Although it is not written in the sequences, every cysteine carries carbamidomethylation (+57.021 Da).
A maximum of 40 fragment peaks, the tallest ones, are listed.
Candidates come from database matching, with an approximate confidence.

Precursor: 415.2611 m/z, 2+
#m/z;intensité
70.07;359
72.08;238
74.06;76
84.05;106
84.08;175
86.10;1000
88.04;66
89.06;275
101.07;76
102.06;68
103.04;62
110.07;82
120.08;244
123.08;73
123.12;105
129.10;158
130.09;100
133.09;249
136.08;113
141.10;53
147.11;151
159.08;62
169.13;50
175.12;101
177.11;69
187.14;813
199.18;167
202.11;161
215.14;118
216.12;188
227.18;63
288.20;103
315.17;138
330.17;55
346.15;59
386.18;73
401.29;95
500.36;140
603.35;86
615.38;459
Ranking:
1. TLDVILR - secure, 99%
Elemental formula: C37H68N10O11; Monoisotopic mass: 828.5069 Da; Precursor mass error: +0.9 ppm; Matched intensity: 51%; Backbone bonds with an ion: 5 of 6; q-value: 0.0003; Source protein: DNA replication licensing factor MCM6 (MCM6, P53091); Location: 376-382; Neutral mass: 828.508 Da
Identified fragments: 72.08: immonium V | 74.06: a1 | 86.10: immonium L/I | 88.04: immonium D | 175.12: y1 | 187.14: a2 | 199.18: IL-28 internal | 215.14: b2 | 227.18: IL internal | 288.20: y2 | 330.17: b3 | 401.29: y3 | 500.36: y4 | 615.38: y5

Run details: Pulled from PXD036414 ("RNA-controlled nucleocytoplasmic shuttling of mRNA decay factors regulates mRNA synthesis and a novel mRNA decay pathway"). The sample was sourced from Saccharomyces cerevisiae. Recorded for this sample: treatment: anti-FLAG pull-down (bait Xrn1-FLAG); extract: SDS-PAGE in-gel tryptic digest. Digestion was done with trypsin. Peptides were fragmented with HCD and the spectra were recorded on Q Exactive.